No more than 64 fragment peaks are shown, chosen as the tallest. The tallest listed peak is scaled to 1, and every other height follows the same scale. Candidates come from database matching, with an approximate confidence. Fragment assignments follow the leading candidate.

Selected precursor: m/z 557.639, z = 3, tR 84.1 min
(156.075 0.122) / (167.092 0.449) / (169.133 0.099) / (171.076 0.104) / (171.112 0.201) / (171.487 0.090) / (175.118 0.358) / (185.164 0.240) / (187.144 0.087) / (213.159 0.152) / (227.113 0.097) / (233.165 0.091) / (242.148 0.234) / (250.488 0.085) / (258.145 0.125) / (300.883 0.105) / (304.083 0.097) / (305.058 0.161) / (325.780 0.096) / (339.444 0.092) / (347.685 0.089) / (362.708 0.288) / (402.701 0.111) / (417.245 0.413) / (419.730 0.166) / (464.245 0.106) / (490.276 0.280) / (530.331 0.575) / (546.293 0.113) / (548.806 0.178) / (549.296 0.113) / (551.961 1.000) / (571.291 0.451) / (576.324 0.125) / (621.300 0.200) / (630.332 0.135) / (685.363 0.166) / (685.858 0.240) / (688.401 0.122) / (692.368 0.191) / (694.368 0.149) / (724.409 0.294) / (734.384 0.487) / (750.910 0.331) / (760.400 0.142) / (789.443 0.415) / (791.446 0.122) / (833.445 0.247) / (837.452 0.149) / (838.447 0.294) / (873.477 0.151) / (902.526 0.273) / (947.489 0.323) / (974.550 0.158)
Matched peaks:
175.118 → y1
417.245 → y3
530.331 → y4
724.409 → y5
362.708 → y5²⁺
838.447 → y6
419.730 → y6²⁺
576.324 → y9²⁺
621.300 → b5
734.384 → b6
833.445 → b7
947.489 → b8
571.291 → b9²⁺
227.113 → b2-NH3
551.961 → parent-NH3³⁺
185.164 → LV-CO internal
213.159 → LV internal
Peptide candidates:
1) SRFETLVNH[+57.0215]LIER - 0.90
Mods: carbamidomethylation on H9
Formula: C73H119N23O22
Calculated monoisotopic mass: 1669.8900 Da
Bond coverage: 8 of 12
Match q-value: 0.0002
Precursor neutral mass: 1669.895 Da
Order taken from the database: S1-E4, I11-E12

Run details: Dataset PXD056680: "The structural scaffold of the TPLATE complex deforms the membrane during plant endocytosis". The sample derives from Arabidopsis thaliana. Proteolytic enzyme: trypsin.